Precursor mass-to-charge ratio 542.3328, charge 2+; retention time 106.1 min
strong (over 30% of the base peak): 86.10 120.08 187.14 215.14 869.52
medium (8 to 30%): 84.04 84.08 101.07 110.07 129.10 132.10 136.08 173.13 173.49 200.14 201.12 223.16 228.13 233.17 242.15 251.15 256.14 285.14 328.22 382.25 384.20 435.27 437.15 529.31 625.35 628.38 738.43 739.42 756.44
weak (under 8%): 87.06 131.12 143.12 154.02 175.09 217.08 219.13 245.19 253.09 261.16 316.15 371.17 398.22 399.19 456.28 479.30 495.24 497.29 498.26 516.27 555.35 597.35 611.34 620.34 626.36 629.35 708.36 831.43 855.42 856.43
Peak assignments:
132.10  y1
245.19  y2
382.25  y3
529.31  y4
628.38  y5
756.44  y6
869.52  y7
435.27  y7^2
215.14  b2
328.22  b3
456.28  b4
555.35  b5
739.42  y6-NH3
187.14  a2
200.14  int. QV-CO
223.16  int. HL-CO
228.13  int. QV
242.15  int. LQ
251.15  int. HL
285.14  int. FH
384.20  int. VFH
398.22  int. FHL
497.29  int. VFHL
84.04  immonium Q-NH3
86.10  immonium L/I
101.07  immonium Q
110.07  immonium H
120.08  immonium F
Shortlist:
* TLLQVFHLL [firm, 99%]
Elemental formula: C53H86N12O12
Error: +2.1 ppm
Share of listed intensity explained: 67%
Cleavages seen: 7 of 8
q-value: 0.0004
Observed mass: 1082.651 Da
Residues whose order the peaks leave open: T1-L2

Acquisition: The sample under study is from Homo sapiens. Experimental condition: run type: fraction series; strain: SK-N-MC expressing HLA-A*02:01; material: cells; health: Ewing sarcoma; treatment: interferon gamma; dose: 100 IU/mL; time: 24 h; extract: HLA class I peptides (bb7.2 immunoprecipitation); fraction: 8. Undigested sample; no protease applied. Setup: Orbitrap Fusion, HCD.